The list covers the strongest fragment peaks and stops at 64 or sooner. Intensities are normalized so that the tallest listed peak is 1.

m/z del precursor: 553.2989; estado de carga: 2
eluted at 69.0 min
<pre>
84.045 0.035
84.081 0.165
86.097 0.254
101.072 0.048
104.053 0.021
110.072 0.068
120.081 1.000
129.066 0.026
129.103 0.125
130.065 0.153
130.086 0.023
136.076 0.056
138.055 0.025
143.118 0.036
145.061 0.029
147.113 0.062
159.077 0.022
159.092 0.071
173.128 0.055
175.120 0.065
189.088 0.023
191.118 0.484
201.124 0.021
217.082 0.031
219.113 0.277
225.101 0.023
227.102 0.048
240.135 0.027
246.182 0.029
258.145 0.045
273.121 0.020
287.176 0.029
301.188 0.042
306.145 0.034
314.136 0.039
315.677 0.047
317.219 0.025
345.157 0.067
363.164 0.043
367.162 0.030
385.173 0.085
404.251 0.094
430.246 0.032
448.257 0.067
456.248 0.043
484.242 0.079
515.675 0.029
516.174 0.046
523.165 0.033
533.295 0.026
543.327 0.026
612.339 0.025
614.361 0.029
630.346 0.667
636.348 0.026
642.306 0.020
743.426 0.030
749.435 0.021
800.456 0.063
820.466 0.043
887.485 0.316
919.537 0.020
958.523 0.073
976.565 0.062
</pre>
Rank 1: FASGIPESAVK
Estimated confidence: 99%
Alternative assignments: none found
Molecular formula: C50H80N12O16
Precursor error: +1.6 ppm
Intensity explained: 77%
Bond coverage: 10 of 10
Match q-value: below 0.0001
From protein: Calcium-transporting ATPase 1 (ACA1, Q37145)
Peak labels:
84.045 → immonium E-18
84.081 → immonium K-17
86.097 → immonium L/I
120.081 → immonium F
129.103 → y1-18
130.086 → y1-17
145.061 → int. SG
147.113 → y1
159.077 → int. AS
189.088 → int. ES-28
191.118 → a2
217.082 → int. ES
219.113 → b2
227.102 → int. PE
246.182 → y2
258.145 → y5-18^2+
306.145 → b3
314.136 → int. PES
315.677 → y6^2+
317.219 → y3
345.157 → b4-18
363.164 → b4
385.173 → int. PESA
404.251 → y4
484.242 → int. PESAV
533.295 → y5
612.339 → y6-18
630.346 → y6
743.426 → y7
800.456 → y8
887.485 → y9
958.523 → y10
Looks chimeric with: KGVAINFVTR, charge 2, m/z 552.83; its peaks: y1 175.120, y5 636.348, y6 749.435, y7 820.466, y8 919.537, y9 976.565

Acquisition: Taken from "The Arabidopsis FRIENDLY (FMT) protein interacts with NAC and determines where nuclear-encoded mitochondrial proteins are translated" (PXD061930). The sample was sourced from Arabidopsis thaliana. Recorded for this sample: material: seedlings; time: 8 days growth, 6 h biotin labelling; medium: liquid medium; extract: streptavidin-purified biotinylated proteins, on-bead trypsin digest. Proteolysis: trypsin. What were the spectra measured on? Q Exactive Plus.